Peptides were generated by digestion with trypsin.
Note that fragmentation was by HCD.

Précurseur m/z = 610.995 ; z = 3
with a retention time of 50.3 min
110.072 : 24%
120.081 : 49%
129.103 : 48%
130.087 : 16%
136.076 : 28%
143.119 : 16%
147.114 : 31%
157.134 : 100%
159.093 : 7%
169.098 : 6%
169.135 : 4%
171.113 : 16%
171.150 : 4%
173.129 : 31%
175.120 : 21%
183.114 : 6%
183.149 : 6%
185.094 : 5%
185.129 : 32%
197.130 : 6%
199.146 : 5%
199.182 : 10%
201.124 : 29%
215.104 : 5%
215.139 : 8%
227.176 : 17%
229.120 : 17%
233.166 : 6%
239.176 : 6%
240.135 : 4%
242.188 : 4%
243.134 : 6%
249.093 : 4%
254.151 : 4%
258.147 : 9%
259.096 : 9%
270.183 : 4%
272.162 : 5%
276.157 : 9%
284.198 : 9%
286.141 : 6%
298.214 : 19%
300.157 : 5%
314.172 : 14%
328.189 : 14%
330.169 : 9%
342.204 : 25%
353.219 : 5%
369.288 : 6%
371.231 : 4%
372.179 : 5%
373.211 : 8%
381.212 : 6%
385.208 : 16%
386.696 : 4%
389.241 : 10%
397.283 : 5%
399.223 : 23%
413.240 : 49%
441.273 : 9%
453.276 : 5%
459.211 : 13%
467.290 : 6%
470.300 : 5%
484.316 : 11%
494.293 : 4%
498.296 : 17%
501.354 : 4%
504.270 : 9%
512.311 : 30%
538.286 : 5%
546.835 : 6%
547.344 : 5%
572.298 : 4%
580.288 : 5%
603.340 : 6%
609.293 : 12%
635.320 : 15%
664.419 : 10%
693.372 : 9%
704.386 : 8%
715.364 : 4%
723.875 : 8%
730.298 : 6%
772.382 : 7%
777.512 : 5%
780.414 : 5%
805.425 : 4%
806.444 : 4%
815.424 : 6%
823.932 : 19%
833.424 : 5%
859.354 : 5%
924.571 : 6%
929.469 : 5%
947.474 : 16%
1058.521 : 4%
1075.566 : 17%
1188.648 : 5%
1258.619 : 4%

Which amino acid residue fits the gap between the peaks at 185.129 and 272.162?
The residue mass of serine (S) is 87.032, which matches the gap of 87.033.

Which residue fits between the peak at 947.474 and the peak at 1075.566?
The two peaks differ by 128.092; this matches lysine (K), residue mass 128.095.

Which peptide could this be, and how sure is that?
AISLEEIKNETVDLEK
Match probability: 0.99
Competing matches: none

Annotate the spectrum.
y1-H2O+ 129.103, y1-NH3+ 130.087, y1+ 147.114, a2+ 157.134, b2+ 185.129, b3-H2O+ 254.151, y2-H2O+ 258.147, b3+ 272.162, y2+ 276.157, internal VDL 328.189, internal SLE 330.169, y3-H2O+ 371.231, internal LEE 372.179, y3+ 389.241, internal SLEE 459.211, y4+ 504.270, y9++ 538.286, y5+ 603.340, y6+ 704.386, y12-NH3++ 715.364, y12++ 723.875, y13++ 780.414, y7-H2O+ 815.424, y14++ 823.932, y7+ 833.424, y8-H2O+ 929.469, y8+ 947.474, y9+ 1075.566, y10+ 1188.648

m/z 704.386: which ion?
m/z: 704.386 | Ion: y6+ | Description: the last 6 residues (TVDLEK), charge 1+

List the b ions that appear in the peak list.
b2 and b3.

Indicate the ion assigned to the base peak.
mz=157.134; ion=a2+; description=the first 2 residues (AI), charge 1+, minus CO